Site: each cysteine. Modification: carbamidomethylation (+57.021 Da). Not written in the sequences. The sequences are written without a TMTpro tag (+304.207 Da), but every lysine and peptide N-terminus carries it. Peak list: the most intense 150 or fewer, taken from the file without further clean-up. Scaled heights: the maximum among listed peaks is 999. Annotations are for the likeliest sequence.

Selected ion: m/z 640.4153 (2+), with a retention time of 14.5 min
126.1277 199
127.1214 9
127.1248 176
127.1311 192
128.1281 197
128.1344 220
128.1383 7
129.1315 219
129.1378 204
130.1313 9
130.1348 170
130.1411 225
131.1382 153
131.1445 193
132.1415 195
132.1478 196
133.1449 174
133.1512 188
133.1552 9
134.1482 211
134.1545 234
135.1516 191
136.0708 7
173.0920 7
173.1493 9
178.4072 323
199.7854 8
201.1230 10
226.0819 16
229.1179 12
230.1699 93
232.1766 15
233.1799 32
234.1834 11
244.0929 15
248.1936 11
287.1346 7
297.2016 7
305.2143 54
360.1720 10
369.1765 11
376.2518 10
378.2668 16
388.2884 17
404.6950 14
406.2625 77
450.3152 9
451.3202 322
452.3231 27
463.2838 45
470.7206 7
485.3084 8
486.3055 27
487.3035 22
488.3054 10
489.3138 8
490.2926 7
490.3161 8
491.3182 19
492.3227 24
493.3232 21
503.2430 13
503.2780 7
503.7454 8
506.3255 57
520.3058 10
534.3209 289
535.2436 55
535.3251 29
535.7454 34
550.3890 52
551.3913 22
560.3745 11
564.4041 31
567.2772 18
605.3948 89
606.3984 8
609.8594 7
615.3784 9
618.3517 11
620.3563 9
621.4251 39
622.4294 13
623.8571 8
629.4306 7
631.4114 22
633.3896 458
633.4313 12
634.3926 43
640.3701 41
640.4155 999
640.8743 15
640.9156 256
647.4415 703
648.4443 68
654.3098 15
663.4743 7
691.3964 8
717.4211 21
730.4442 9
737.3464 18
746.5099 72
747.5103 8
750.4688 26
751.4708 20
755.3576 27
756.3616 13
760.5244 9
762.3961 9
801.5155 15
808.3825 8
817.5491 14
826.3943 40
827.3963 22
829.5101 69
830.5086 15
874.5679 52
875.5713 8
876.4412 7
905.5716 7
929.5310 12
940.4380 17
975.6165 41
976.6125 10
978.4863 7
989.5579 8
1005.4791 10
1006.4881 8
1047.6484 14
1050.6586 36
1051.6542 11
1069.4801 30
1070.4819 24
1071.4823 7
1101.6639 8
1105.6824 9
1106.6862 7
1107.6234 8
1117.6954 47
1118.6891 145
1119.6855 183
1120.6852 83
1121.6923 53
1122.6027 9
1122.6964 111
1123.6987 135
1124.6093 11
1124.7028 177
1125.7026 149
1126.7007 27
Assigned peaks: 451.3202: y1+ +K, 550.3890: y2+ +V, 647.4415: y3+ +P, 746.5099: y4+ +V, 817.5491: y5+ +A, 874.5679: y6+ +G, 406.2625: b1+ +T, 463.2838: b2+ +G, 534.3209: b3+ +A, 633.3896: b4+ +V, 730.4442: b5+ +P, 829.5101: b6+ +V, 629.4306: y3-H2O+, 615.3784: b4-H2O+, 378.2668: a1+, 506.3255: a3+, 605.3948: a4+, 801.5155: a6+, 631.4114: parent-H2O++, 640.4155: parent++, 305.2143: intact tag, 126.1277: tag reporter, 127.1214: tag reporter, 127.1248: tag reporter, 127.1311: tag reporter, 128.1281: tag reporter, 128.1344: tag reporter, 128.1383: tag reporter, 129.1315: tag reporter, 129.1378: tag reporter, 130.1313: tag reporter, 130.1348: tag reporter, 130.1411: tag reporter, 131.1382: tag reporter, 131.1445: tag reporter, 132.1415: tag reporter, 132.1478: tag reporter, 133.1449: tag reporter, 133.1512: tag reporter, 133.1552: tag reporter, 134.1482: tag reporter, 134.1545: tag reporter, 135.1516: tag reporter, 452.3231: y1+ iso1, 535.3251: b3+ iso1, 551.3913: y2+ iso1, 606.3984: a4+ iso1, 634.3926: b4+ iso1, 640.9156: parent++ iso1, 648.4443: y3+ iso1, 747.5103: y4+ iso1, 830.5086: b6+ iso1, 875.5713: y6+ iso1
Sequence: TGAVPVK (prob. 99%)
Molecular formula: C46[13C]14H104N10[15N]4O15
Theoretical neutral mass: 1278.8157 Da
Error: +0.3 ppm
Share of listed intensity explained: 73%
From protein: APC membrane recruitment protein 2 (AMER2, Q8N7J2)
Location: 322-328
Species: Homo sapiens
Probable co-eluting peptide: M(ox)DSTANEVEAVK (3+, m/z 640.01): 567.2772: b2+, 621.4251: y3+, 654.3098: b3+, 750.4688: y4+, 755.3576: b4+, 826.3943: b5+, 940.4380: b6+, 1069.4801: b7+

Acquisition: Organism: Homo sapiens. Digestion: trypsin. Fragmentation by HCD; spectra measured on Orbitrap Fusion Lumos.